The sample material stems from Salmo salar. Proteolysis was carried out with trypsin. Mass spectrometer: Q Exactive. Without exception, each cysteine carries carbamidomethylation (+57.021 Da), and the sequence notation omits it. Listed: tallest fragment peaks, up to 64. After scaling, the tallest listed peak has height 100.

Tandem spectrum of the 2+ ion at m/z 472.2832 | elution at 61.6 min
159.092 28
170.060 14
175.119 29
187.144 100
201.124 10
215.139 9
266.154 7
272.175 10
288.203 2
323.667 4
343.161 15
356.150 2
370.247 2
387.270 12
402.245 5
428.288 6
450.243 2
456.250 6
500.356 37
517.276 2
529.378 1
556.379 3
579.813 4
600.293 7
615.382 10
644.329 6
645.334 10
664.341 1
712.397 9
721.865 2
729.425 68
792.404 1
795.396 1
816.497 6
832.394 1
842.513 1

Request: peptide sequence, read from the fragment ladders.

The precursor ion (m/z 472.2832, charge 2+) has a neutral mass of 942.552 Da.

Stepping through the y ions from the C-terminus, beginning from water plus a proton (19.018):
y1 175.119: +156.101 = R
y3 387.270: +212.151 = a gap (could be L/I + V, in either order)
y4 500.356: +113.086 = L/I
y5 615.382: +115.026 = D
y6 729.425: +114.043 = N
y7 842.513: +113.088 = L/I
Step from the final y ion to the whole peptide (MH+): 101.05 = T

Sequence with mass gaps: TLNDL[212.151]R. Any L could be I.

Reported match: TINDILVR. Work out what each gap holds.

LV weighs 212.152, for the gap of 212.151.
Total: 942.550 Da calculated, 942.552 Da from the precursor.

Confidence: 0.99
Annotation:
mz,ion
175.119,y1
187.144,a2
215.139,b2
343.161,int. IND
370.247,y3-17
387.270,y3
500.356,y4
615.382,y5
712.397,y6-17
729.425,y6
842.513,y7